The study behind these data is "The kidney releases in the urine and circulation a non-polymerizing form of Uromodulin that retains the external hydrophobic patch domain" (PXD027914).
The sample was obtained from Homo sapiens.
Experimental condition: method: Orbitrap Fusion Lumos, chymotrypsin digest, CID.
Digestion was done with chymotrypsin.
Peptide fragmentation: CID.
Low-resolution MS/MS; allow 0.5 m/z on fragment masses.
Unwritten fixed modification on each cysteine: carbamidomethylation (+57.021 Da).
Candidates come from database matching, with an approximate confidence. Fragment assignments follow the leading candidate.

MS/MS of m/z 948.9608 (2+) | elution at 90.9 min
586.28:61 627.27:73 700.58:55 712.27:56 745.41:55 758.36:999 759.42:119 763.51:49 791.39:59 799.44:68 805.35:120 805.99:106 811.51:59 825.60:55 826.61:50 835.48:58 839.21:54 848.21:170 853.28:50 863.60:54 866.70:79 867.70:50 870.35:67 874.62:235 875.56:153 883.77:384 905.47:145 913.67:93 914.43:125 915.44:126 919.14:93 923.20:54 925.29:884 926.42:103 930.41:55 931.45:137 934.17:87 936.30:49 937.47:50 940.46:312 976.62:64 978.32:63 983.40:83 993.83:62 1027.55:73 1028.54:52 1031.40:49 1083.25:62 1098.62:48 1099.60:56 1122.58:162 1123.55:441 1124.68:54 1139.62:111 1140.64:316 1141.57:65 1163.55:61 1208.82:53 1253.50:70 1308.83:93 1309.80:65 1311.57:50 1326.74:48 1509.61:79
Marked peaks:
ion	m/z
y9	758.36
y10	914.43
y11	1027.55
y12	1098.62
y14	1326.74
y17++	805.35
b8	799.44
b9	870.35
b10	983.40
b11	1139.62
b13	1253.50
b16	1509.61
b18++	848.21
b19++	883.77
b9-NH3	853.28
b11-NH3	1122.58
y9 isotope	759.42
y11 isotope	1028.54
Peptide call: N[Deamidated]GDPADDLALRGGGQAANAL (prob. 85%); alternatively something unlisted (prob. 15%)
Elemental formula: C77H125N25O31
Monoisotopic mass: 1895.8973 Da
Precursor error: +5.1 ppm
Share of listed intensity explained: 36%
Protein match: IgGFc-binding protein (FCGBP, Q9Y6R7)
Position in protein: 1007-1026
Taxon: Homo sapiens
Measured neutral mass: 1895.907 Da
Order not shown by the fragments: N1-D3, P4-D6, D7-L8, G14-A16, A17-N18